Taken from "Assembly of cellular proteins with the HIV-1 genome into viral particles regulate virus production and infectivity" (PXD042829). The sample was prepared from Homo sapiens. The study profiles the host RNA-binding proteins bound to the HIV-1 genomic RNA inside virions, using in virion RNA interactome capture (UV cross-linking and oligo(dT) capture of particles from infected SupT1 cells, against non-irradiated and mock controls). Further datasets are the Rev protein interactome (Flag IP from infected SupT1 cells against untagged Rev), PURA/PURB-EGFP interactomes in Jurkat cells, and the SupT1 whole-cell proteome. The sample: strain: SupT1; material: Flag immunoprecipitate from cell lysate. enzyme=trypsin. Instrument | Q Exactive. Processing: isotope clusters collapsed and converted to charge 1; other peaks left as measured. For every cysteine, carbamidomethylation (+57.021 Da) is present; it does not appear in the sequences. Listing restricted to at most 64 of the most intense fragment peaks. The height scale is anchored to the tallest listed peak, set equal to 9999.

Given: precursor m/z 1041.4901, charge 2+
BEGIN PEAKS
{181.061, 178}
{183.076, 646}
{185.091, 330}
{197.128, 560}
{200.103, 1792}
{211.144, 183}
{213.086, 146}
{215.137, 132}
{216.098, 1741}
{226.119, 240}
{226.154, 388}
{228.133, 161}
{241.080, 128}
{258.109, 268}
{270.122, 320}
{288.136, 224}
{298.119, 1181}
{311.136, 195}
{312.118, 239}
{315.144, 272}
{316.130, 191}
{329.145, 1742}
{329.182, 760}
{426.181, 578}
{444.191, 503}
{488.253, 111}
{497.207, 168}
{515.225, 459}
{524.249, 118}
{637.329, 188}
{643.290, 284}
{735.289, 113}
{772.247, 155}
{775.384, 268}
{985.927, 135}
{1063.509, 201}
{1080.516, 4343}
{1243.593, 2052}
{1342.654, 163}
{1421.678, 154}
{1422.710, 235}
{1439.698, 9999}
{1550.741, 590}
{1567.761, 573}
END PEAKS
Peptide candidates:
#1 AQEWQPVYPMSQLSFDR, probability 0.99
Modified residues: none
Monoisotopic mass: 2080.9677 Da
Share of listed intensity explained: 92%
Backbone bonds with an ion: 9 of 16
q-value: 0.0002
Protein match: Tyrosine-protein kinase JAK1 (JAK1, P23458)
Residues: 561-577
Taxon: Homo sapiens
Precursor neutral mass: 2080.966 Da
Ion assignments: y4 (524.249), y5 (637.329), y9 (1080.516), y10 (1243.593), y11 (1342.654), y12 (1439.698), y13 (1567.761), b2 (200.103), b3 (329.145), b4 (515.225), b5 (643.290), y12-H2O (1421.678), y13-NH3 (1550.741), y13-H2O++ (775.384), b2-NH3 (183.076), b3-H2O (311.136), b3-NH3 (312.118), b4-H2O (497.207), internal PV (197.128), internal SQ (216.098), internal QP (226.119), internal QE (258.109), internal EW-CO (288.136), internal EW-H2O (298.119), internal WQ (315.144), internal EW (316.130), internal SQL (329.182), internal QEW-H2O (426.181), internal QEW (444.191), internal QPVY (488.253)